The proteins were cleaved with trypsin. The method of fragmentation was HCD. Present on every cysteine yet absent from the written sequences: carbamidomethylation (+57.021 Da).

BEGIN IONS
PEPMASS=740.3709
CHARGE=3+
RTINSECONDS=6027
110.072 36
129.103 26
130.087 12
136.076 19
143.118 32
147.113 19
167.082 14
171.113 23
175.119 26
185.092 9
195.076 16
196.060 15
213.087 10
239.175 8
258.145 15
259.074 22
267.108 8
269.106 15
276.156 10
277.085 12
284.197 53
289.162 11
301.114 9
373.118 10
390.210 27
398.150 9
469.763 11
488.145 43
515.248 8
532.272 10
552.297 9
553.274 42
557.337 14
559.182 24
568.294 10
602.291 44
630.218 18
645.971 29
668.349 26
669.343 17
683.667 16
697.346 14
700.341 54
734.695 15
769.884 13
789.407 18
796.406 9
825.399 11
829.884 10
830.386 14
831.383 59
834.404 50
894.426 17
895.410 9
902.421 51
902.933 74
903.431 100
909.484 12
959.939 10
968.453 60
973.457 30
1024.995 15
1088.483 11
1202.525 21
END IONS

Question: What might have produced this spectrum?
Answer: GLIMHEEENLDRLHQQEK
Certainty: 99%
Next best: -

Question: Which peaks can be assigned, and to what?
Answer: {"903.431": "y14^2+ M+1", "902.933": "y14^2+", "968.453": "y15^2+", "284.197": "b3", "834.404": "y13^2+", "110.072": "imm(H)", "143.118": "a2", "645.971": "y15^3+", "129.103": "y1-18", "171.113": "b2", "147.113": "y1", "894.426": "y14-17^2+", "683.667": "y16^3+", "1024.995": "y16^2+", "258.145": "y2-18", "734.695": "prec-17^3+", "769.884": "y12^2+", "130.087": "y1-17", "469.763": "y7^2+", "825.399": "y13-18^2+", "276.156": "y2", "959.939": "y15-17^2+", "532.272": "y4", "552.297": "b5", "398.150": "internal MHE", "515.248": "y4-17"}